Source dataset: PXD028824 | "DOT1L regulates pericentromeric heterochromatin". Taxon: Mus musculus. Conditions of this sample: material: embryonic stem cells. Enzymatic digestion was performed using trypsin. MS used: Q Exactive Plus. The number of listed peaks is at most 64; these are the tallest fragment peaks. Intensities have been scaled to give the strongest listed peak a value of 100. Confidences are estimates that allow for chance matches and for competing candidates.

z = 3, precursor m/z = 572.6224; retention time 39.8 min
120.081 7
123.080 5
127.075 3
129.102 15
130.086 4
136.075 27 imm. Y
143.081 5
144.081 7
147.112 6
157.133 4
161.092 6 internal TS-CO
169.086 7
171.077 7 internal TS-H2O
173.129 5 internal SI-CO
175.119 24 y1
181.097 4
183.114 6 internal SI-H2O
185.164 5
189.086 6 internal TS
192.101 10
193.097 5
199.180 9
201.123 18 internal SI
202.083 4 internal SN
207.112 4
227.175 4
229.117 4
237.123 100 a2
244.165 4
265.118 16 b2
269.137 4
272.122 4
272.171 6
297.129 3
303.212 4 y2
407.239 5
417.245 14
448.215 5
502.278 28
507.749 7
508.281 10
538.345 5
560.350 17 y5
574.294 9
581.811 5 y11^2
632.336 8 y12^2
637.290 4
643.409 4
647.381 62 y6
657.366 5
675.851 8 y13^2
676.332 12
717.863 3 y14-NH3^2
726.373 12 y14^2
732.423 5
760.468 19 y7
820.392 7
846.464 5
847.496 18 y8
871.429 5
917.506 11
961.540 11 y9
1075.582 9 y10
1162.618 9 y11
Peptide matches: {"TYTSTSNNSISGSLKR": "99%"}
Modified residues: none; Calculated monoisotopic mass: 1714.8486 Da; Matched intensity: 60%; Bonds covered: 12 of 15; Species: Mus musculus; Precursor neutral mass: 1714.845 Da; Order not shown by the fragments: T1-Y2, G12-L14